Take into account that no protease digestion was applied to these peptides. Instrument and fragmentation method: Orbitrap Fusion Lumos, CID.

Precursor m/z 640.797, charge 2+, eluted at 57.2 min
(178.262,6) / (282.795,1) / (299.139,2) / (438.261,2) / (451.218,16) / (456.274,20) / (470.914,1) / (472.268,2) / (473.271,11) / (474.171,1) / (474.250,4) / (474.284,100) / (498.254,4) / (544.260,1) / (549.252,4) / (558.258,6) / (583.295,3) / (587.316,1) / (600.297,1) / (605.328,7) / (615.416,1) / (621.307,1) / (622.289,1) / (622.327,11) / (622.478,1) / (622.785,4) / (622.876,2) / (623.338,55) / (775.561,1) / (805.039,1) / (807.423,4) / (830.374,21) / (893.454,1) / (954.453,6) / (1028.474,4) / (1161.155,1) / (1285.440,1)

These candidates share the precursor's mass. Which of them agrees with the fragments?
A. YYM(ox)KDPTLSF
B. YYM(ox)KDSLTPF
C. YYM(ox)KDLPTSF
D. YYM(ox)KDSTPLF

The answer is YYM(ox)KDLPTSF, option C.

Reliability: high
Peak labels: 830.37 [b6]; 451.22 [y4]; 954.45 [y8]; 558.26 [b9++]; 549.25 [b9-H2O++]; 1028.47 [b8]; 807.42 [y7]; 299.14 [a2]; 474.17 [b3]